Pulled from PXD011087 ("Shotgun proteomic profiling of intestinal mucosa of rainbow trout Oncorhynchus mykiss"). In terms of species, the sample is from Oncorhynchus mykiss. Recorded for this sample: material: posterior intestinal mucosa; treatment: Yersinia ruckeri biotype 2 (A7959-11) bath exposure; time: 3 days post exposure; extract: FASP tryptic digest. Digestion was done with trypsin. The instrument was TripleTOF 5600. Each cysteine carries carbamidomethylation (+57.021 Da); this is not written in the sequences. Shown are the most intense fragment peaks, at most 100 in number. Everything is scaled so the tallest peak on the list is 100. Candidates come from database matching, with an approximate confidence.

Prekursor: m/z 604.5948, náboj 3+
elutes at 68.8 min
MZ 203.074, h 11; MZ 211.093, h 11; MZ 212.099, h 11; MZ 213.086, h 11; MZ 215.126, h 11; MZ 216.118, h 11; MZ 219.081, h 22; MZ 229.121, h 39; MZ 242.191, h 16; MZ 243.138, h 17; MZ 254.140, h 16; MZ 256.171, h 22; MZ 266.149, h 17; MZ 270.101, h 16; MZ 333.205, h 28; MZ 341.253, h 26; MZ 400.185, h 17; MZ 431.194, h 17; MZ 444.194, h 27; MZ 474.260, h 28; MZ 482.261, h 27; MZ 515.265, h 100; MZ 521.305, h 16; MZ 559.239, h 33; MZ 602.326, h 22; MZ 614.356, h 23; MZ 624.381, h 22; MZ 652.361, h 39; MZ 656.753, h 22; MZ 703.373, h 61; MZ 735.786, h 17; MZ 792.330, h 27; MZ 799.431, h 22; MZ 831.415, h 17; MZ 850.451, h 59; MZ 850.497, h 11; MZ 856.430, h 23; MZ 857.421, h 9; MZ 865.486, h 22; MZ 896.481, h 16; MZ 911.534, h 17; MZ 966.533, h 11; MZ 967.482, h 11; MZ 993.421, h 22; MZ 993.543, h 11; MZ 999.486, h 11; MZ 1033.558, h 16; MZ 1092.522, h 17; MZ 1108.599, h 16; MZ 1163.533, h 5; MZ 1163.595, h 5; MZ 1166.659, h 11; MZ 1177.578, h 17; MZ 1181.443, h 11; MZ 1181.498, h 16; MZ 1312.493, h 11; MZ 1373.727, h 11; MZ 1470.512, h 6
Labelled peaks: 229.121 is b(2), 559.239 is y(4), 444.194 is y(3), 482.261 is b(5)-H2O, 792.330 is y(14)++, 993.421 is y(8), 656.753 is y(11)++, 735.786 is y(13)++, 1181.443 is y(10), 1312.493 is y(11)
Call: DLLASMGMTDAFDHCK, 90%
Modified residues: only the fixed ones
Mass error: -3.4 ppm
Share of listed intensity explained: 20%
Cleavages seen: 7 of 15
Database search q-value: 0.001
Precursor neutral mass: 1810.763 Da